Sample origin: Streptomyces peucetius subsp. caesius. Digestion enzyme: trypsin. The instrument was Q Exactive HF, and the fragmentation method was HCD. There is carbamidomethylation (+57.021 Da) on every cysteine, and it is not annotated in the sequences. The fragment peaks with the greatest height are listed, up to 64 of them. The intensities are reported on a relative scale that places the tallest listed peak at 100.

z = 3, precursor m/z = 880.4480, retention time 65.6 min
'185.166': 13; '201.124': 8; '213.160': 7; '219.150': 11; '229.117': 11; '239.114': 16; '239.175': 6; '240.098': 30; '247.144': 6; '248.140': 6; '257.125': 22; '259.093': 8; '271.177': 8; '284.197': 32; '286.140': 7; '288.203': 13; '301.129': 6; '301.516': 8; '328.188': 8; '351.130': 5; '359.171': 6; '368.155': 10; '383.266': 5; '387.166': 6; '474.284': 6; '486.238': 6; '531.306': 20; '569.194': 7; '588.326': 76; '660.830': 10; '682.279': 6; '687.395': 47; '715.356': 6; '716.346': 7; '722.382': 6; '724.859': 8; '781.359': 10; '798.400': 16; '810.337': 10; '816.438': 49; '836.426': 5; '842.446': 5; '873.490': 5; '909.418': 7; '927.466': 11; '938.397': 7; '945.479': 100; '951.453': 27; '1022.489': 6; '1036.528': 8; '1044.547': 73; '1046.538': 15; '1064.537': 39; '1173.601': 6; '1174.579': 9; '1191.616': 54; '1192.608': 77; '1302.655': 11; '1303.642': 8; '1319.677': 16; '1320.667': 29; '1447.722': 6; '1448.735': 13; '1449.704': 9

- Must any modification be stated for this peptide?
  No modification to report.

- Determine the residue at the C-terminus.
  It is arginine (R).

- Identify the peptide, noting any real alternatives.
  GLLVSDHNDLQQQFVEEVGGWIR, 0.99

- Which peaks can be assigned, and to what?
  int. LV-CO 185.166, int. DL-CO 201.124, int. LV 213.160, int. FV-CO 219.150, int. DL 229.117, int. FV 247.144, int. QQ 257.125, int. EE 259.093, y2-NH3 271.177, b3 284.197, int. EVG 286.140, y2 288.203, int. GGW 301.129, b4 383.266, y3 474.284, y4 531.306, y5 588.326, b12(2+) 660.830, y6 687.395, y12-H2O(2+) 715.356, b13-NH3(2+) 716.346, b7 722.382, b13(2+) 724.859, b14(2+) 798.400, y7 816.438, b8 836.426, y8-H2O 927.466, y8 945.479, b9 951.453, y9 1044.547, b10-H2O 1046.538, b10 1064.537, y10-H2O 1173.601, b11-H2O 1174.579, y10 1191.616, b11 1192.608, b12-H2O 1302.655, b12-NH3 1303.642, y11 1319.677, b12 1320.667, y12 1447.722

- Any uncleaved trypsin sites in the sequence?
  It has none.

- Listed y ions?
  y2, y3, y4, y5, y6, y7, y8, y9, y10, y11 and y12.

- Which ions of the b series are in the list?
  b3, b4, b7, b8, b9, b10, b11, b12, b13 and b14.

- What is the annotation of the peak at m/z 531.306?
  Assignment for m/z 531.306: y4, i.e. the last 4 residues (GWIR), charge 1+.